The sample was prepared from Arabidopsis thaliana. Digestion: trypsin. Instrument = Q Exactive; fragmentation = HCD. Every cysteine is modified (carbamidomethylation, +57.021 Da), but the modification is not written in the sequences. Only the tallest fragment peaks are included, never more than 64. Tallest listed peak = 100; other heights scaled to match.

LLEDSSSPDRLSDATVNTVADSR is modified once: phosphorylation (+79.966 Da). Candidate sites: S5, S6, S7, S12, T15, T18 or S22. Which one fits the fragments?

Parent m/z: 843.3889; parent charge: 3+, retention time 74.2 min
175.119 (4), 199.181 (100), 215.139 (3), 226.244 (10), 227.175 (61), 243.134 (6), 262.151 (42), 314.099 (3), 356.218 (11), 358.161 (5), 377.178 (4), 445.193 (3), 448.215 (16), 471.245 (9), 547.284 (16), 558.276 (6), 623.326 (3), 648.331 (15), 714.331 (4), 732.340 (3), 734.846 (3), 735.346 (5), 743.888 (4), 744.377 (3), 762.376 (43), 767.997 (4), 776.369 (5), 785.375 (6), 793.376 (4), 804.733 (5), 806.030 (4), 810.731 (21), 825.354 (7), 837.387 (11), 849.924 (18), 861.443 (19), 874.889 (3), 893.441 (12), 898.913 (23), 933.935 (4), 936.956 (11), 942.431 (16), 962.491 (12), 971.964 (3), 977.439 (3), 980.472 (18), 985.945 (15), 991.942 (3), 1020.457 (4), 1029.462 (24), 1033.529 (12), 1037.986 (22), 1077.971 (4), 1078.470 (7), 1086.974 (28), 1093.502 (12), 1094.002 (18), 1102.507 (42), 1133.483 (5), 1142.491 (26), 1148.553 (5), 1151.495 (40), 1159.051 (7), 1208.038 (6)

The position is S12, as in LLEDSSSPDRLS(+79.97)DATVNTVADSR. S12 fits y9 at 962.491, y10 at 1033.529 and y11 at 1148.553; the alternative, T15, fails to. A modification at S12 accounts for b7 at 732.340 and y16²⁺ at 898.913, whereas one at S7 does not. The signal assigned to b7 at 732.340, y16²⁺ at 898.913 and y17²⁺ at 942.431 is compatible with S12 and not with S6.

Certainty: almost certain, 99%
Peak identities: y1 at 175.119, a2 at 199.181, int. LE-CO at 215.139, b2 at 227.175, int. LE at 243.134, y2 at 262.151, b3 at 356.218, int. LED at 358.161, y3 at 377.178, int. LEDS at 445.193, y4 at 448.215, b4 at 471.245, y5 at 547.284, b5 at 558.276, y6 at 648.331, b7-H2O at 714.331, b7 at 732.340, b14-H3PO4²⁺ at 734.846, b14-H3PO4²⁺+i at 735.346, y14-H3PO4²⁺ at 743.888, y7 at 762.376, y21³⁺ at 767.997, b15-H3PO4²⁺ at 785.375, parent-H3PO4³⁺ at 810.731, b15-H2O²⁺ at 825.354, parent-H2O³⁺ at 837.387, y16-H3PO4²⁺ at 849.924, y8 at 861.443, b16-H2O²⁺ at 874.889, y17-H3PO4²⁺ at 893.441, y16²⁺ at 898.913, y18-H3PO4²⁺ at 936.956, y17²⁺ at 942.431, y9 at 962.491, y18-NH3²⁺ at 977.439, y19-H3PO4²⁺ at 980.472, y18²⁺ at 985.945, y19-H2O²⁺ at 1020.457, y19²⁺ at 1029.462, y10 at 1033.529, y20-H3PO4²⁺ at 1037.986, y20-H2O²⁺ at 1077.971, y20-NH3²⁺ at 1078.470, y20²⁺ at 1086.974, y21-H3PO4²⁺ at 1102.507, y21-H2O²⁺ at 1142.491, y11 at 1148.553, y21²⁺ at 1151.495, y22-H3PO4²⁺ at 1159.051, y22²⁺ at 1208.038